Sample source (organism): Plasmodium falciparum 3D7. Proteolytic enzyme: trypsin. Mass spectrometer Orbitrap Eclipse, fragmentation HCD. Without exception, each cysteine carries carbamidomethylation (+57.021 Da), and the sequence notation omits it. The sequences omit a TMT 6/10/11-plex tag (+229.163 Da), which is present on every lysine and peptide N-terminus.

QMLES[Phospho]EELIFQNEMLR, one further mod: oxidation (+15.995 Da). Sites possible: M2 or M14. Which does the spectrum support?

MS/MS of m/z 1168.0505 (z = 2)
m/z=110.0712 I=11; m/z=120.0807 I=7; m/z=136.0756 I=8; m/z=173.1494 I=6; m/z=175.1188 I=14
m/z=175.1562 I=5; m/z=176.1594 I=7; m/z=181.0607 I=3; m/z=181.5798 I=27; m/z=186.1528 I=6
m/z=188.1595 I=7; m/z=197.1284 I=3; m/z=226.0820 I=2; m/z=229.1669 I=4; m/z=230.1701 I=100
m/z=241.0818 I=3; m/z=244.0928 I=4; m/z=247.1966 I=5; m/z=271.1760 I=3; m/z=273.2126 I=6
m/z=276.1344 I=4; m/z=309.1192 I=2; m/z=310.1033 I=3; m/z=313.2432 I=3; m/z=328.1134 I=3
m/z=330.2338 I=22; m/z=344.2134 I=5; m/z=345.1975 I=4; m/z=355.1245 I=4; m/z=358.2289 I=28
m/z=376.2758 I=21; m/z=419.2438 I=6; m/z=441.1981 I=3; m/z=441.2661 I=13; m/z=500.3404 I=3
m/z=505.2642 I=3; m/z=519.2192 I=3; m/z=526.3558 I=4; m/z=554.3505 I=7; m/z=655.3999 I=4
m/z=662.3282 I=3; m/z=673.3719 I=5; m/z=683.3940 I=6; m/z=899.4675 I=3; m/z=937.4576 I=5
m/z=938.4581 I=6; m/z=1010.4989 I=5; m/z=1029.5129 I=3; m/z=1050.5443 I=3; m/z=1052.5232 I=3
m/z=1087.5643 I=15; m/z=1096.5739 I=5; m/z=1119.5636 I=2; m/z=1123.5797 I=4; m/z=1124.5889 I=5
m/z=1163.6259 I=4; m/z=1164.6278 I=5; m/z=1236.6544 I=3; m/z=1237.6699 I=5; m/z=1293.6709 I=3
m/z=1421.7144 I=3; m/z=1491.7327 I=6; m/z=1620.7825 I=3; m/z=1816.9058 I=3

Compatible with y3 at 419.2438, y7 at 937.4576 and y9 at 1163.6259: M2. Not compatible: M14. So it is M2: QM[Oxidation]LES[Phospho]EELIFQNEMLR.

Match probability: 99%
Labelled peaks: 120.0807 imm. F | 175.1188 y1 | 230.1701 cleaved tag | 271.1760 y2-NH3 | 330.2338 a1 | 358.2289 b1 | 419.2438 y3 | 441.2661 b2-CH4SO | 505.2642 b2 | 519.2192 internal FQNE | 554.3505 b3-CH4SO | 662.3282 y5 | 683.3940 b4-CH4SO | 937.4576 y7 | 1050.5443 y8 | 1163.6259 y9 | 1164.6278 y9 iso1 | 1421.7144 y11